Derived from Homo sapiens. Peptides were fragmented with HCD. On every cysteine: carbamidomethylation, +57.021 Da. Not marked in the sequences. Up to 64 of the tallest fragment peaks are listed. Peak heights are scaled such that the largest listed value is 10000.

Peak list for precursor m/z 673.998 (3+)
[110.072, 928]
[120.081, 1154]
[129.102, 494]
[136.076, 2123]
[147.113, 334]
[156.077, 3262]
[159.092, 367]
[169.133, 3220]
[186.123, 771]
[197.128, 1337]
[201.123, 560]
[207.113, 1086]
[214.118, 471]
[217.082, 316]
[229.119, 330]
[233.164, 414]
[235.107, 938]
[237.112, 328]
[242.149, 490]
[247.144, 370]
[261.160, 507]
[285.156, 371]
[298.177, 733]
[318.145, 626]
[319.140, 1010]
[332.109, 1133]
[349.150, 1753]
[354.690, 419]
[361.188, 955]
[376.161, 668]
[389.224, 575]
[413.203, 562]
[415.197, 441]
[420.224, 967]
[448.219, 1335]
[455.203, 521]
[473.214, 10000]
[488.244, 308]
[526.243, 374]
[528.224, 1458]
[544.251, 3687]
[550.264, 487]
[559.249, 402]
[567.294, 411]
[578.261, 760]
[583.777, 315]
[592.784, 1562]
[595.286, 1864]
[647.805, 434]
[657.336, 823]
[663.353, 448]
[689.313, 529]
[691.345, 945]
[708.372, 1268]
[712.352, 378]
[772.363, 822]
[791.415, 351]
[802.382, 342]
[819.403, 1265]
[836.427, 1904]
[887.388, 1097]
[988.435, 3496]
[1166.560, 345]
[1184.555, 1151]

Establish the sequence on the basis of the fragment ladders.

With a charge of 3+, the precursor at m/z 673.998 amounts to 2018.972 Da as a neutral molecule.

y ions, from the C-terminus, starting at water plus a proton (19.018):
y1 156.077: +137.059 = H
y2 319.140: +163.063 = Y
y3 376.161: +57.021 = G
y4 473.214: +97.053 = P
y5 544.251: +71.037 = A
y6 657.336: +113.085 = L/I
y7 772.363: +115.027 = D
y8 887.388: +115.025 = D
y9 988.435: +101.047 = T
y11 1184.555: +196.120 = a gap that fits P + V (order open)
MH+ exceeds the last y ion by 835.42, corresponding to unidentified residues

b ions in order from the N-terminus, measured from a proton (1.007):
b2 235.107: +234.100 = a gap that fits A + Y, or F + S, or H + P (order open)
b3 349.150: +114.043 = N
b4 448.219: +99.069 = V
b5 595.286: +147.067 = F
b6 708.372: +113.086 = L/I
b7 836.427: +128.055 = Q

Together the steps give {234.100}NVFLQ{196.120}TDDLAPGYH, with each open stretch written as its mass. L stands for leucine or isoleucine, which have the same mass.

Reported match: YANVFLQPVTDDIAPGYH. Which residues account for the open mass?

YA weighs 234.100, for the gap of 234.100.
PV weighs 196.121, for the gap of 196.120.
Its calculated mass is 2018.974 Da, and the precursor gives 2018.972.

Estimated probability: 99%
Labelled peaks:
y1: 156.077
y2: 319.140
y3: 376.161
y4: 473.214
y4²⁺: 237.112
y5: 544.251
y6: 657.336
y7: 772.363
y8: 887.388
y9: 988.435
y11: 1184.555
y11²⁺: 592.784
b2: 235.107
b3: 349.150
b4: 448.219
b5: 595.286
b6: 708.372
b7: 836.427
y4-H2O: 455.203
y11-H2O²⁺: 583.777
y12-H2O²⁺: 647.805
b5-NH3: 578.261
b6-NH3: 691.345
b7-NH3: 819.403
a2: 207.113
a4: 420.224
a5: 567.294
internal-PV-CO: 169.133
internal-NV-CO: 186.123
internal-PV: 197.128
internal-VT: 201.123
internal-NV: 214.118
internal-TD: 217.082
internal-DI: 229.119
internal-FL-CO: 233.164
internal-LQ: 242.149
internal-VF: 247.144
internal-FL: 261.160
internal-ANV: 285.156
internal-PVT: 298.177
internal-PGY: 318.145
internal-TDD: 332.109
internal-NVF: 361.188
internal-PVTD: 413.203
immonium H: 110.072
immonium F: 120.081
immonium Y: 136.076